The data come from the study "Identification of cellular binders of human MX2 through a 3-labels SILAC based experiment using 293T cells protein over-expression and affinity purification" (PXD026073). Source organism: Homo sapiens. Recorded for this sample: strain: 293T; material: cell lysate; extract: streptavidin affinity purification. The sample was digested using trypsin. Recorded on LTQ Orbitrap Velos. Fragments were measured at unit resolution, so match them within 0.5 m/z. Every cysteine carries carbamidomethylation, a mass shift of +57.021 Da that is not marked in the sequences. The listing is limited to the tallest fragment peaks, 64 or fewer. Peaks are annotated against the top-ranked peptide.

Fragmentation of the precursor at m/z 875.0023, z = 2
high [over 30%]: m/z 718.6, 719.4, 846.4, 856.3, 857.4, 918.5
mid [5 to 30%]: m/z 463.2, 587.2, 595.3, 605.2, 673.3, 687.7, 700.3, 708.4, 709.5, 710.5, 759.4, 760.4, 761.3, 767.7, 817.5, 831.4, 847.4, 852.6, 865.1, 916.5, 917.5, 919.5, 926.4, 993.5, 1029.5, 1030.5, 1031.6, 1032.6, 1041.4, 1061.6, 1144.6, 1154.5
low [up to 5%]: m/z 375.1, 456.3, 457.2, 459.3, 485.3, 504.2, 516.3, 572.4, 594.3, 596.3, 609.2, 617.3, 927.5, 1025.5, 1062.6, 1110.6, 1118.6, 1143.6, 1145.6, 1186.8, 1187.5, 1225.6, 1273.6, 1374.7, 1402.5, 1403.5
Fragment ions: 463.2 = y4; 595.3 = y5; 708.4 = y6; 918.5 = y8; 1031.6 = y9; 516.3 = y9++; 1144.6 = y10; 817.5 = y14++; 375.1 = b3; 605.2 = b5; 831.4 = b7; 1041.4 = b9; 1154.5 = b10; 587.2 = b5-H2O; 700.3 = b6-H2O; 596.3 = y5 iso1; 919.5 = y8 iso1; 1032.6 = y9 iso1; 1145.6 = y10 iso1
Sequence: DVCTELLPLIK[Label:2H(4)]PQGR[Label:13C(6)] [high, 99%]
Modified residues: a SILAC label on K11 and a heavy SILAC label on R15 | Formula: C70[13C]6H127[2H]4N21O23S | Calculated mass: 1747.9900 Da | Intensity explained: 37% | Bond coverage: 8 of 14 | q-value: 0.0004 | Source protein: Carbonyl reductase [NADPH] 1 (CBR1, P16152) | Neutral mass: 1747.990 Da | Stretches of unproven order: V2-C3, T4-E5, P8-L9, P12-R15